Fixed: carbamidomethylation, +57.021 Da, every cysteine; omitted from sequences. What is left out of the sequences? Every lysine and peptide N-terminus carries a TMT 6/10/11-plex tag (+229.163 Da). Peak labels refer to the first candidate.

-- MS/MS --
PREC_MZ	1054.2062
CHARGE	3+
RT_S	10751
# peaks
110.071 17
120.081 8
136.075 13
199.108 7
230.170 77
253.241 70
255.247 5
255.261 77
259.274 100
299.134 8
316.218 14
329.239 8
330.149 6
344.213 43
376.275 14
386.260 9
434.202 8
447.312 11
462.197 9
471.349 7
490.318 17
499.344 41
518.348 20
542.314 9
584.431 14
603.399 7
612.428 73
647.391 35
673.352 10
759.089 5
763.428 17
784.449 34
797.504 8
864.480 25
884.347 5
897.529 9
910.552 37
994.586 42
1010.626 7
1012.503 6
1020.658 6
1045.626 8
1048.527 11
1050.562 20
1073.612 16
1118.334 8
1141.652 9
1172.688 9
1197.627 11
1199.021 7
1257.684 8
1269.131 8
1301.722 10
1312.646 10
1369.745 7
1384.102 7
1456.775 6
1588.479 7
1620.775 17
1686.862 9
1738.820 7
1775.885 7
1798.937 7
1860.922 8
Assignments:
376.28	y(1) +K
490.32	y(3) +GG
603.40	y(4) +L
763.43	y(5) +C
864.48	y(6) +T
1050.56	y(7) +W
1197.63	y(8) +F
1312.65	y(9) +D
1798.94	y(11) +KE
344.21	b(1) +N
542.31	b(3) +PT
673.35	b(4) +M
1048.53	b(7) +VFE
316.22	a(1)
120.08	imm F
230.17	cleaved tag
Best hit: NPTMVFEGQEKEDFWTCLGGK (almost certain)
Elemental formula: C133[13C]12H221N30[15N]3O41S2
Calculated monoisotopic mass: 3159.5978 Da
Residues whose order the peaks leave open: P2-T3, V5-E7, G8-E10, K11-E12

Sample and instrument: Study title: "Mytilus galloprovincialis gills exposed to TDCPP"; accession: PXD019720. The sample was taken from Mytilus galloprovincialis. Sample details: run type: fraction series; material: gills; mixed conditions: control, solvent control (acetone) and TDCPP 10 µg/L at 7 and 28 days; extract: high pH reversed-phase peptide fraction; fraction: fraction 6. Proteolytic enzyme: trypsin. Instrument for these spectra: LTQ Orbitrap Elite.